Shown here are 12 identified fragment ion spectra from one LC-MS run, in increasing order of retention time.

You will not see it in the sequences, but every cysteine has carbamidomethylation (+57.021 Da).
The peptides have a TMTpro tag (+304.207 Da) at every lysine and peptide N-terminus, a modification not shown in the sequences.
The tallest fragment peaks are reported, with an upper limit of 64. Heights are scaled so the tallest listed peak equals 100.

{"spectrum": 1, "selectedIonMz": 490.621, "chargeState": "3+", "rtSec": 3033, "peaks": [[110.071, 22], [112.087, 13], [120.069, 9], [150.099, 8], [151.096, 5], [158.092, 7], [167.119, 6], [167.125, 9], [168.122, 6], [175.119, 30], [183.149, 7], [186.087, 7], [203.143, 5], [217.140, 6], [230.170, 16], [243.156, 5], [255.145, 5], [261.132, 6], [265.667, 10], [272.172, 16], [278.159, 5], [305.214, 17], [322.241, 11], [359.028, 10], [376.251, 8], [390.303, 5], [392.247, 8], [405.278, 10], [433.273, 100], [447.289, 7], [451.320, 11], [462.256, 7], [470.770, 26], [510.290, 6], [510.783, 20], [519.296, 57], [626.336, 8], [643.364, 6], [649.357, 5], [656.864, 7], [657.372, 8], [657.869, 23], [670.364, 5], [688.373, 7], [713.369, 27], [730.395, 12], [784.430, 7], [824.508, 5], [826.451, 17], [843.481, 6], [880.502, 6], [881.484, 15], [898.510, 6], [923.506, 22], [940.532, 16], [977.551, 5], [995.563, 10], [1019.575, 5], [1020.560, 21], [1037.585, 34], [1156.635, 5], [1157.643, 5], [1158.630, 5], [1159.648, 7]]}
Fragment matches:
ion	m/z
y1 +R	175.119
y2 +P	272.172
y5 +SQR	643.364
y6 +S	730.395
y7 +L	843.481
y8 +P	940.532
y8²⁺	470.770
y9 +P	1037.585
y9²⁺	519.296
b1 +Q	433.273
y1-NH3	158.092
y2-NH3	255.145
y5-NH3	626.336
y6-NH3	713.369
y7-NH3	826.451
y8-NH3	923.506
y8-NH3²⁺	462.256
y9-H2O	1019.575
y9-NH3	1020.560
y9-H2O²⁺	510.290
y9-NH3²⁺	510.783
a1	405.278
R-NH3 immonium	112.087
intact tag	305.214
Candidates, best first:
#1 QPPLSSQRPR, probability 99%
Modified residues: only the fixed ones | Cleavages seen: 7 of 9 | Order not shown by the fragments: S6-R8

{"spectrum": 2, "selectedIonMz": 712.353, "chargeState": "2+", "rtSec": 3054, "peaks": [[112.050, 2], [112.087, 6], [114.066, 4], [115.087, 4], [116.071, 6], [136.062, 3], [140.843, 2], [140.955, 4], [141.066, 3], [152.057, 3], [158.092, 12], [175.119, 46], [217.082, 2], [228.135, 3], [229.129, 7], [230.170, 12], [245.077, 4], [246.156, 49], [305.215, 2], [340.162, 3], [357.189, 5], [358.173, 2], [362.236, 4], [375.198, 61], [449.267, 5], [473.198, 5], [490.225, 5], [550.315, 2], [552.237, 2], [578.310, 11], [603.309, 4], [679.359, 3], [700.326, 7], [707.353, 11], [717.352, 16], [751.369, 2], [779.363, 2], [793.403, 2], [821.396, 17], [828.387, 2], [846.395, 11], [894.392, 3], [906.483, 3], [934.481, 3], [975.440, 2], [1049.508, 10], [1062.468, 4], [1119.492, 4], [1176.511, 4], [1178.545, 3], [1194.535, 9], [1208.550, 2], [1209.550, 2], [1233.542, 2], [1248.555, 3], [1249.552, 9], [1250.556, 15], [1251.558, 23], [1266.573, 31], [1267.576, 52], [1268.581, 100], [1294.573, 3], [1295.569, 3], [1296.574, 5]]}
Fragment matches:
ion	m/z
y1 +R	175.119
y2 +A	246.156
y3 +E	375.198
y4 +D	490.225
y5 +L	603.309
y6 +N	717.352
y7 +E	846.395
y8 +E	975.440
y9 +S	1062.468
b1 +G	362.236
b2 +S	449.267
b3 +E	578.310
b4 +E	707.353
b5 +N	821.396
b6 +L	934.481
b7 +D	1049.508
b8 +E	1178.545
y1-NH3	158.092
y2-NH3	229.129
y3-H2O	357.189
y3-NH3	358.173
y4-NH3	473.198
y6-NH3	700.326
y7-H2O	828.387
a3	550.315
a4	679.359
a5	793.403
a6	906.483
int(SE)	217.082
int(NL)	228.135
int(DE)	245.077
R-NH3 immonium	112.087
intact tag	305.215
Candidates, best first:
#1 GSEENLDEAR, probability 99%
Modified residues: only the fixed ones | Cleavages seen: 9 of 9 | Order not shown by the fragments: none

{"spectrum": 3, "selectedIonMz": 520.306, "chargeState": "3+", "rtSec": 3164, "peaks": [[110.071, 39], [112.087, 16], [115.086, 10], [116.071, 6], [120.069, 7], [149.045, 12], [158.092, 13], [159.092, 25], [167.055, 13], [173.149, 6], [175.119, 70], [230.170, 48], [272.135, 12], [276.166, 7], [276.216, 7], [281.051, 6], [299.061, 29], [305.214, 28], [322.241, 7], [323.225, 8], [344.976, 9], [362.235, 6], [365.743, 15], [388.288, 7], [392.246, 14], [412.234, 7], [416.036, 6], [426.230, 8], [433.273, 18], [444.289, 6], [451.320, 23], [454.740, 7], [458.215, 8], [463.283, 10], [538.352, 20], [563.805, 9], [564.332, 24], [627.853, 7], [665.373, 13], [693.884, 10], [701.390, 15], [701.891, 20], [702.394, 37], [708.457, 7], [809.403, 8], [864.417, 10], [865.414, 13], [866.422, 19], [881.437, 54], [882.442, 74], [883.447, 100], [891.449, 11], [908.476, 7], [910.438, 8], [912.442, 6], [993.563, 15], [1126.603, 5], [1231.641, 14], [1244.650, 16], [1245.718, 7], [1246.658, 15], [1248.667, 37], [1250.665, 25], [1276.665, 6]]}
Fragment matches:
ion	m/z
y1 +K	451.320
y2 +S	538.352
y4 +GL	708.457
b5²⁺	426.230
b6 +G	908.476
b6²⁺	454.740
b6-NH3	891.449
R-NH3 immonium	112.087
intact tag	305.214
Candidates, best first:
#1 RSSSEGLSK, probability 90%
Modified residues: only the fixed ones | Cleavages seen: 4 of 8 | Order not shown by the fragments: R1-E5

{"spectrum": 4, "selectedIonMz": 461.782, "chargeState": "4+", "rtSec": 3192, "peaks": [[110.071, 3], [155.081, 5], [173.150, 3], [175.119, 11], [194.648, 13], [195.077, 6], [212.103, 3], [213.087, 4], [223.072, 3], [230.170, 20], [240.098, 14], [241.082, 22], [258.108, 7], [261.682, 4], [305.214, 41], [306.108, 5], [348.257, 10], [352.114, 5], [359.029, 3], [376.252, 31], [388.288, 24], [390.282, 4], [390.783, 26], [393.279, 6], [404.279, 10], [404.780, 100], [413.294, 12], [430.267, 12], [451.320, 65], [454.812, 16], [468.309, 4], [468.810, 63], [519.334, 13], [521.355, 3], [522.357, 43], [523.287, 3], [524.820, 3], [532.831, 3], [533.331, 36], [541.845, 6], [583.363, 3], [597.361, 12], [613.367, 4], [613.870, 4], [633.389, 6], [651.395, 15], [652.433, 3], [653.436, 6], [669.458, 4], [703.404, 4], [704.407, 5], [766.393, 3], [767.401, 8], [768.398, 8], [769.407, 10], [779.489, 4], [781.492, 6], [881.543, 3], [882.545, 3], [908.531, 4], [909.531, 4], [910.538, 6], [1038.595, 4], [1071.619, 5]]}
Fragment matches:
ion	m/z
y1 +K	451.320
y2 +A	522.357
y2²⁺	261.682
y3 +E	651.395
b1 +A	376.252
b2²⁺ +K	404.780
b3²⁺ +Q	468.810
b4²⁺ +E	533.331
b5²⁺ +Q	597.361
y3-H2O	633.389
b4-NH3²⁺	524.820
a1	348.257
int(QE-H2O)	240.098
int(QE)	258.108
intact tag	305.214
Candidates, best first:
#1 AKQEQEAK, probability 99%
Modified residues: only the fixed ones | Cleavages seen: 7 of 7 | Order not shown by the fragments: none

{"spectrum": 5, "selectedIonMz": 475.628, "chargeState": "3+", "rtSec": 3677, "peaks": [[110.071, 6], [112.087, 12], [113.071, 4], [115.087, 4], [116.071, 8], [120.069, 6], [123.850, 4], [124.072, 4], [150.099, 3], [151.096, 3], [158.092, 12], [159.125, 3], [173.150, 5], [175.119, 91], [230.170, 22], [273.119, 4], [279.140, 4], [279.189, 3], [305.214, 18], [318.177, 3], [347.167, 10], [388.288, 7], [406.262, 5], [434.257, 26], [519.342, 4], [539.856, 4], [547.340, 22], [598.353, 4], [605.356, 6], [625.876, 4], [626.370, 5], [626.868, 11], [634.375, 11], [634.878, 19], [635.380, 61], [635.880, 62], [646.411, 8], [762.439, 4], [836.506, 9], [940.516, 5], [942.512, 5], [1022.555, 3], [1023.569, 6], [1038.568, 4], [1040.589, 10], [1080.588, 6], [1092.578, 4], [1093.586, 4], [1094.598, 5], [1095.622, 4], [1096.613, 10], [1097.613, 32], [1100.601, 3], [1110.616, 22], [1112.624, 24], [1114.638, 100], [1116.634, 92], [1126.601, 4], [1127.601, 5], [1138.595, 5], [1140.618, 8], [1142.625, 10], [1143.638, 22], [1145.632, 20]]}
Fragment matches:
ion	m/z
y1 +R	175.119
y3 +GD	347.167
b1 +E	434.257
b2 +L	547.340
b3 +V	646.411
b4²⁺ +K	539.856
y1-NH3	158.092
y2-NH3	273.119
y4-NH3	762.439
a1	406.262
a2	519.342
int(KGD)	605.356
R-NH3 immonium	112.087
intact tag	305.214
Candidates, best first:
#1 ELVKGDR, probability 98%
Modified residues: only the fixed ones | Cleavages seen: 5 of 6 | Order not shown by the fragments: G5-D6

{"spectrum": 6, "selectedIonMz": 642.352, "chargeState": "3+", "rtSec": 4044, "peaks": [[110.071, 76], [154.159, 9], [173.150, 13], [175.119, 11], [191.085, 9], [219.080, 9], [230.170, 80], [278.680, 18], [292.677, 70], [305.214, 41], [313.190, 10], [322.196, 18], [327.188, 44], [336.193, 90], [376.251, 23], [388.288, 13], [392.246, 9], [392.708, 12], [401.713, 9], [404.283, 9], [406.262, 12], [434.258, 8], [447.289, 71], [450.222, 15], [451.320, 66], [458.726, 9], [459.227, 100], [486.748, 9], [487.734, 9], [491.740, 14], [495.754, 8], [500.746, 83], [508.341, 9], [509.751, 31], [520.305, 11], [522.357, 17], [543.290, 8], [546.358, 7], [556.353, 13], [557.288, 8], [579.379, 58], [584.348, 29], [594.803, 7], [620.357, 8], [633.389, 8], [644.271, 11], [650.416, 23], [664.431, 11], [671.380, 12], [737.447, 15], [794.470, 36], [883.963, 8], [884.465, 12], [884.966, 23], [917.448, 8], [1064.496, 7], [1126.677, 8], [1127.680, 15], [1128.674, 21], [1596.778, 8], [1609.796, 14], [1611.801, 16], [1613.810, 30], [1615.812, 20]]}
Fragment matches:
ion	m/z
y1 +K	451.320
y2 +A	522.357
y3 +G	579.379
y4 +A	650.416
y5 +S	737.447
y6 +G	794.470
b1 +A	376.251
b2 +A	447.289
b3 +H	584.348
b3²⁺	292.677
b4 +S	671.380
b4²⁺	336.193
b5²⁺ +M	401.713
b6 +D	917.448
b6²⁺	459.227
b7²⁺ +T	509.751
b9²⁺ +LG	594.803
y4-NH3	633.389
b4-H2O²⁺	327.188
b5-H2O²⁺	392.708
b6-H2O²⁺	450.222
b7-H2O²⁺	500.746
b8-H2O²⁺	557.288
a3	556.353
int(SM-CO)	191.085
int(SM)	219.080
H immonium	110.071
intact tag	305.214
Candidates, best first:
#1 AAHSMDTLGSAGAK, probability 99%
Modified residues: only the fixed ones | Cleavages seen: 13 of 13 | Order not shown by the fragments: none

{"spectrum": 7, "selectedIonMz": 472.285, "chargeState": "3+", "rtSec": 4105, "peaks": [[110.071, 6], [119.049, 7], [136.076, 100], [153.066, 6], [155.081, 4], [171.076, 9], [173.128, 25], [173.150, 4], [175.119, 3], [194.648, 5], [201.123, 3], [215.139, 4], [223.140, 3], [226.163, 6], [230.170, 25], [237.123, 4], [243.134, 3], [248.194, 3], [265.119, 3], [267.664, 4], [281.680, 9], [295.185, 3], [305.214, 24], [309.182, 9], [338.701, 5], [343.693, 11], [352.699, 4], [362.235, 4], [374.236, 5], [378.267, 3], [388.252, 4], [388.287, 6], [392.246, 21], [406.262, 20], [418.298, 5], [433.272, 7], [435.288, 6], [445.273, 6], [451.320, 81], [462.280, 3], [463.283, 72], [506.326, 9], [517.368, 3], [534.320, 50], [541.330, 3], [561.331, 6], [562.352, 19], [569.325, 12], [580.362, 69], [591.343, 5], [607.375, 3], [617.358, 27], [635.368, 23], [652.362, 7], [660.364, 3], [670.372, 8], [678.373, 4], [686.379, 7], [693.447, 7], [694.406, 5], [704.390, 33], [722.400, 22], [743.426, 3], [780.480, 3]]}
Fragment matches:
ion	m/z
y1 +K	451.320
y1²⁺	226.163
y2 +E	580.362
y3 +L	693.447
y4 +S	780.480
b1 +S	392.246
b2 +A	463.283
b3 +A	534.320
b4 +T	635.368
b5 +S	722.400
y2-H2O	562.352
y2-H2O²⁺	281.680
b2-H2O	445.273
b4-H2O	617.358
b5-H2O	704.390
a2	435.288
a3	506.326
a4	607.375
a5	694.406
int(SL-CO)	173.128
int(SL)	201.123
int(LE-CO)	215.139
int(LE)	243.134
intact tag	305.214
Candidates, best first:
#1 SAATSLEK, probability 99%
Modified residues: only the fixed ones | Cleavages seen: 7 of 7 | Order not shown by the fragments: none

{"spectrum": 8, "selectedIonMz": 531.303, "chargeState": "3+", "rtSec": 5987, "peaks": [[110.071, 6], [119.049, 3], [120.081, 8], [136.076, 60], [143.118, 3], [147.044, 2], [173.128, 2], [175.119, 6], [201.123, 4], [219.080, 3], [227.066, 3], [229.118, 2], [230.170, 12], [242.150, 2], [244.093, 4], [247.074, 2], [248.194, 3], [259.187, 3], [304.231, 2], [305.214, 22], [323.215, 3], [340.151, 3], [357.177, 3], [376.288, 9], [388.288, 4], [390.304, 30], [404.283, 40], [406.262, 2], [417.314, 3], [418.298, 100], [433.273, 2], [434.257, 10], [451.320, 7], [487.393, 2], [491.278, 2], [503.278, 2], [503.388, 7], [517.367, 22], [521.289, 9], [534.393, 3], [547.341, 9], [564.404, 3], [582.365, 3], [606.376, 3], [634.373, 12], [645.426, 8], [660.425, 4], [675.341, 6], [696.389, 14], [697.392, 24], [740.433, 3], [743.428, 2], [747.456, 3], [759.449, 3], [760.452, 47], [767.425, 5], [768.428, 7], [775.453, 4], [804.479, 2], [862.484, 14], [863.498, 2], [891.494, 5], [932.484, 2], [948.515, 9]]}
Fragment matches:
ion	m/z
y1 +R	175.119
y6	675.341
y9 +SGI	932.484
b1 +E	434.257
b2 +L	547.341
b3 +L	660.425
b4 +S	747.456
b5 +G	804.479
a1	406.262
intact tag	305.214
Candidates, best first:
#1 ELLSGIGNISER, probability 90%
Modified residues: only the fixed ones | Cleavages seen: 7 of 11 | Order not shown by the fragments: G7-E11

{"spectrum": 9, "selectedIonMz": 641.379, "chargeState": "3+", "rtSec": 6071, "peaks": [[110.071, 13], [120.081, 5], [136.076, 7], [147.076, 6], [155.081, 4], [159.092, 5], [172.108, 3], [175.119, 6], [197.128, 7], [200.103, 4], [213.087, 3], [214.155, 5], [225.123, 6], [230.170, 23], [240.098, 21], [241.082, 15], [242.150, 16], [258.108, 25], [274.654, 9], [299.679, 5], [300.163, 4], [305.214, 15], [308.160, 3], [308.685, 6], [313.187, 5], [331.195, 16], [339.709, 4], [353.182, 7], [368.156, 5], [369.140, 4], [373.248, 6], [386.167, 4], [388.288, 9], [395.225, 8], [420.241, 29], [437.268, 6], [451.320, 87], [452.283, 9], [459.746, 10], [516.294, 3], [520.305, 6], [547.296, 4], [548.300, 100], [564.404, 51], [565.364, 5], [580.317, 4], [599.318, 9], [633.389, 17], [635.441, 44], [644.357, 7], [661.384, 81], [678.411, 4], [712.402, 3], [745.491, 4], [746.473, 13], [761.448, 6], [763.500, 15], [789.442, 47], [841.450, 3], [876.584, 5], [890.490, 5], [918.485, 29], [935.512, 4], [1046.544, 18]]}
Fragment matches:
ion	m/z
y1 +K	451.320
y2 +L	564.404
y3 +A	635.441
y4 +Q	763.500
y5 +L	876.584
b1 +D	420.241
b2 +Q	548.300
b3 +L	661.384
b4 +Q	789.442
b5 +E	918.485
b6 +Q	1046.544
y4-H2O	745.491
y4-NH3	746.473
b3-NH3	644.357
a2	520.305
a3	633.389
a4	761.448
a5	890.490
int(QA-CO)	172.108
int(QA)	200.103
int(QL-CO)	214.155
int(QE-H2O)	240.098
int(QL)	242.150
int(QE)	258.108
int(LQA)	313.187
int(QEQ-H2O)	368.156
int(QEQ)	386.167
intact tag	305.214
Candidates, best first:
#1 DQLQEQLQALK, probability 99%
Modified residues: only the fixed ones | Cleavages seen: 10 of 10 | Order not shown by the fragments: none

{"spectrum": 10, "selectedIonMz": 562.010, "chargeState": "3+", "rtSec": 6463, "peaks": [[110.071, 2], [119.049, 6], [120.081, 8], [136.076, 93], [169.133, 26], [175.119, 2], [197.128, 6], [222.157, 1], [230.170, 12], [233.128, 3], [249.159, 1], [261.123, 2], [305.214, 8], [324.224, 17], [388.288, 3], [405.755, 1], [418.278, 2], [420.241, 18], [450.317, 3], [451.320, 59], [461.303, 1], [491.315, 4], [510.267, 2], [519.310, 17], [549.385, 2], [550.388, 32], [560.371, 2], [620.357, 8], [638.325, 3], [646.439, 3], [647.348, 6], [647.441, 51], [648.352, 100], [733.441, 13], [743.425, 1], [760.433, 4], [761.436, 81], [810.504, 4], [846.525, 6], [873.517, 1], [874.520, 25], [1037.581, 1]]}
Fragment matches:
ion	m/z
y1 +K	451.320
y2 +V	550.388
y3 +P	647.441
y3²⁺	324.224
y4 +Y	810.504
y4²⁺	405.755
b1 +D	420.241
b2 +V	519.310
b3 +E	648.352
b4 +L	761.436
b5 +L	874.520
b6 +Y	1037.581
b4-H2O	743.425
a2	491.315
a3	620.357
a4	733.441
a5	846.525
int(PV-CO)	169.133
int(PV)	197.128
int(YP-CO)	233.128
int(YP)	261.123
Y immonium	136.076
intact tag	305.214
Candidates, best first:
#1 DVELLYPVK, probability 99%
Modified residues: only the fixed ones | Cleavages seen: 8 of 8 | Order not shown by the fragments: none

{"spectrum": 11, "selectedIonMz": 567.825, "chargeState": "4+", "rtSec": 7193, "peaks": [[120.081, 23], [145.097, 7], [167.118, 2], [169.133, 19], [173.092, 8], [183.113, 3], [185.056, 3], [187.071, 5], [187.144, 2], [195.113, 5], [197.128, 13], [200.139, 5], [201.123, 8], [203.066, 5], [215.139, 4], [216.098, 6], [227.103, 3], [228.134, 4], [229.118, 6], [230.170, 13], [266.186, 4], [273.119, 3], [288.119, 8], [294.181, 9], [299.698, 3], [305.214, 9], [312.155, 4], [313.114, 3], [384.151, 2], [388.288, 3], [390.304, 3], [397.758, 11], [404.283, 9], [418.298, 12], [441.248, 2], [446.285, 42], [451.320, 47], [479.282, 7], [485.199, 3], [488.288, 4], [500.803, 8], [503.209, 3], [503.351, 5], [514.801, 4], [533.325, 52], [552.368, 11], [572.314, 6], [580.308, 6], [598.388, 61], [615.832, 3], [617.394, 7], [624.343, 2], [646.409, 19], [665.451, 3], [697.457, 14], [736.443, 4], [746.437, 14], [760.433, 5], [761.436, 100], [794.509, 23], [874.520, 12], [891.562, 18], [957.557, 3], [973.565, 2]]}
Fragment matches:
ion	m/z
y1 +K	451.320
y2 +T	552.368
y3 +L	665.451
b1 +V	404.283
b2 +V	503.351
b3 +N	617.394
b4 +E	746.437
b6 +IN	973.565
intact tag	305.214
Candidates, best first:
#1 VVNEINIEDLCLTK, probability 90%
Modified residues: only the fixed ones | Cleavages seen: 8 of 13 | Order not shown by the fragments: I5-N6, I7-C11
Probable second peptide in the scan: LDLDLTADSQPPVFK/4 at m/z 567.57, with b2 533.325, y2 598.388, b3 646.409, y3 697.457, b4 761.436, y4 794.509, b5 874.520, y5 891.562

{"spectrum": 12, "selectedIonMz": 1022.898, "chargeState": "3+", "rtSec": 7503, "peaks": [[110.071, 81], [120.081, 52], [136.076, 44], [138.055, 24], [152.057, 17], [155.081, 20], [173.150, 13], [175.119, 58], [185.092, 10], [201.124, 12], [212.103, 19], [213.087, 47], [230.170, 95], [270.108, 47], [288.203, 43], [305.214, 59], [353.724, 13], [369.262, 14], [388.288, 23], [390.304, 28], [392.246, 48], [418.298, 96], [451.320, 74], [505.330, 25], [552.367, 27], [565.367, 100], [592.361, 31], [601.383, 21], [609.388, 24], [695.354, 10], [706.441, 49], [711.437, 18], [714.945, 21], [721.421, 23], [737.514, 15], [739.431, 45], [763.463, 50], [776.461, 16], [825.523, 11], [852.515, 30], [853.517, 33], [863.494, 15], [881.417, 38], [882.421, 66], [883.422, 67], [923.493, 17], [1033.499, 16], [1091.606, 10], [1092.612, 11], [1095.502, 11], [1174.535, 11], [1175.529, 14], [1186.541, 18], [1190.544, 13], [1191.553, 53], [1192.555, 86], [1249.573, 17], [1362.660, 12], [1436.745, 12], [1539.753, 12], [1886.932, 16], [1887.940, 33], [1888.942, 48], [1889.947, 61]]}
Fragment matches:
ion	m/z
y1 +R	175.119
y2 +L	288.203
y8	1033.499
y10 +TD	1249.573
y11 +L	1362.660
b1 +K	737.514
b1²⁺	369.262
b6²⁺	601.383
b8²⁺ +LN	714.945
Y immonium	136.076
intact tag	305.214
Candidates, best first:
#1 KPAPAQLNYLLTDEQIMEDLR, probability 90%
Modified residues: only the fixed ones | Cleavages seen: 8 of 20 | Order not shown by the fragments: P2-Q6, L7-N8, Y9-L10, T12-D13, E14-D19
Probable second peptide in the scan: SISFIPPDGEFELMR/2 at m/z 1021.53, with b2 505.330, b3 592.361, y5 695.354, b4 739.431, b5 852.515, y7 881.417, y10 1190.544

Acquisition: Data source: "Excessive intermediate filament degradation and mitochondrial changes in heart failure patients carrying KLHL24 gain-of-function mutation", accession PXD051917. Sample from Homo sapiens. The protein sample was treated with trypsin for digestion. The measurements used Orbitrap Exploris 480 as the mass spectrometer and HCD for fragmentation.